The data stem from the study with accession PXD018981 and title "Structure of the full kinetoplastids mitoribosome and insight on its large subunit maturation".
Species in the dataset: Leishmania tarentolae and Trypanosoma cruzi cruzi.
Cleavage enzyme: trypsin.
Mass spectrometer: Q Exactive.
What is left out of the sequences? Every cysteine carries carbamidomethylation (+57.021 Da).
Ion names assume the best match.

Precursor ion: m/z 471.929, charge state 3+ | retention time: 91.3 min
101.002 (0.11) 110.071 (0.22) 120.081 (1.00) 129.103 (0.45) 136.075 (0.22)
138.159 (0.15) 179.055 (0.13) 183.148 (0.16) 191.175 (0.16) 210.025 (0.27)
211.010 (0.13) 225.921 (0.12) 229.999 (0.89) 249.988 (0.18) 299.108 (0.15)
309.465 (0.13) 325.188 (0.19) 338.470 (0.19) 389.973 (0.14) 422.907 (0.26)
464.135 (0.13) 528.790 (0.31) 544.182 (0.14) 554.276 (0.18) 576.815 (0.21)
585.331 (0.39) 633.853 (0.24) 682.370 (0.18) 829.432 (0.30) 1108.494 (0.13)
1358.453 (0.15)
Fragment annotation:
m/z 110.071: immonium H
m/z 120.081: immonium F
m/z 422.907: y10(3+)
m/z 528.790: y8(2+)
m/z 554.276: y4
m/z 576.815: y9-17(2+)
m/z 585.331: b5
m/z 633.853: y10(2+)
m/z 682.370: y5
m/z 829.432: y6
Best match: FPLNLFKQNHR
P(correct): 0.99
Alternative assignments: none
Modifications: none; Formula: C66H100N20O15; Backbone bonds with an ion: 5 of 10; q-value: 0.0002; Measured neutral mass: 1412.765 Da; Order taken from the database: P2-L3, N4-L5, Q8-R11